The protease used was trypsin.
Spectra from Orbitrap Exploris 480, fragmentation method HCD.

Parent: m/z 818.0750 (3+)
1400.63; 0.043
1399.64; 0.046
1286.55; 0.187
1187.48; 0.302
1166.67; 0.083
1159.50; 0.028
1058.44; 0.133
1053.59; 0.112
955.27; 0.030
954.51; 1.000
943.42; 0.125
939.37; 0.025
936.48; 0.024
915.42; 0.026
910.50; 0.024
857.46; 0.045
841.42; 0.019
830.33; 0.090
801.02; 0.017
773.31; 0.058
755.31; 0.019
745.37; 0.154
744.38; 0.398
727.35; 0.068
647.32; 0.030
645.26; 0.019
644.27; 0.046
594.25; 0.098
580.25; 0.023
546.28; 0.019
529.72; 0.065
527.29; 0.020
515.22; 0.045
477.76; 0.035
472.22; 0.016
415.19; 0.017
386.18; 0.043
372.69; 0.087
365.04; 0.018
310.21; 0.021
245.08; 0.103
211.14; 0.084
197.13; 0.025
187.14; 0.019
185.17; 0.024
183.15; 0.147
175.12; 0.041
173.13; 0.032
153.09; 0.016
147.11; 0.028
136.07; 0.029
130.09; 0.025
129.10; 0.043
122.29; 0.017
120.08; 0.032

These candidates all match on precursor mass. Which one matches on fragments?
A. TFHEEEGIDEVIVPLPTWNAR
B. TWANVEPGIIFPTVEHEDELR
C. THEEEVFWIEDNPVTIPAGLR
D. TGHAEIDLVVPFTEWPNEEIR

The answer is A. Matched b and y ion counts: 24 for A, 1 for B, 3 for C and 3 for D.

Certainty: firm, 99%
Ions assigned: 175.12 (y1), 546.28 (y4), 647.32 (y5), 744.38 (y6), 372.69 (y6^2+), 857.46 (y7), 954.51 (y8), 477.76 (y8^2+), 1053.59 (y9), 527.29 (y9^2+), 1166.67 (y10), 386.18 (b3), 515.22 (b4), 644.27 (b5), 773.31 (b6), 830.33 (b7), 943.42 (b8), 472.22 (b8^2+), 1058.44 (b9), 529.72 (b9^2+), 1187.48 (b10), 594.25 (b10^2+), 1286.55 (b11), 1399.64 (b12), 727.35 (y6-NH3), 755.31 (b6-H2O), 915.42 (a8), 183.15 (int PL-CO), 197.13 (int VP), 211.14 (int PL), 245.08 (int DE), 310.21 (int IVP), 120.08 (F immonium)